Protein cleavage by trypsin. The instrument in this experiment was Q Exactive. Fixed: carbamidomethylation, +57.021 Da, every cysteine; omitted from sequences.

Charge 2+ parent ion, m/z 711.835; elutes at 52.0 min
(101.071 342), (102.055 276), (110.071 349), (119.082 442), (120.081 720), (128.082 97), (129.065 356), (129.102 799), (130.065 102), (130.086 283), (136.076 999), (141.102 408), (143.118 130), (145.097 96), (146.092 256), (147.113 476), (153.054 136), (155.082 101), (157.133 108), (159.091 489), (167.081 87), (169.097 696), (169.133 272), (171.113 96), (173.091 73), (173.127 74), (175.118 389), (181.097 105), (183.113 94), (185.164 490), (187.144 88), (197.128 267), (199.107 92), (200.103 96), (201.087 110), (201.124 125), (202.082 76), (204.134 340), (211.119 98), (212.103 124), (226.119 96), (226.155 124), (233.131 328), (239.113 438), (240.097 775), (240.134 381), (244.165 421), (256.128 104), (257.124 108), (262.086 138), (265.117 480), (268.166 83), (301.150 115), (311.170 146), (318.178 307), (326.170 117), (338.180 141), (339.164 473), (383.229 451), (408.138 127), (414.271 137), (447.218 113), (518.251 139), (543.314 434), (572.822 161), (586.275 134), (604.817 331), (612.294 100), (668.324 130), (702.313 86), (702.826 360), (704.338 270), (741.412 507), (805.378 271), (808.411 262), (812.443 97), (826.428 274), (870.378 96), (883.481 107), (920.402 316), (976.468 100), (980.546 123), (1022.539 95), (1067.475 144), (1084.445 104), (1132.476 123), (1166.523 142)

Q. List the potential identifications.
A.
- QQVFDAWSEQGK | very high

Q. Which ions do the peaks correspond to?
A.
147.113  y1
204.134  y2
805.378  y7
920.402  y8
1067.475  y9
257.124  b2
129.102  y1-H2O
130.086  y1-NH3
239.113  b2-H2O
240.097  b2-NH3
338.180  b3-H2O
339.164  b3-NH3
101.071  a1
702.826  parent-H2O^2
102.055  immonium E
120.081  immonium F
159.091  immonium W

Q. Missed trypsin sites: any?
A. It has none.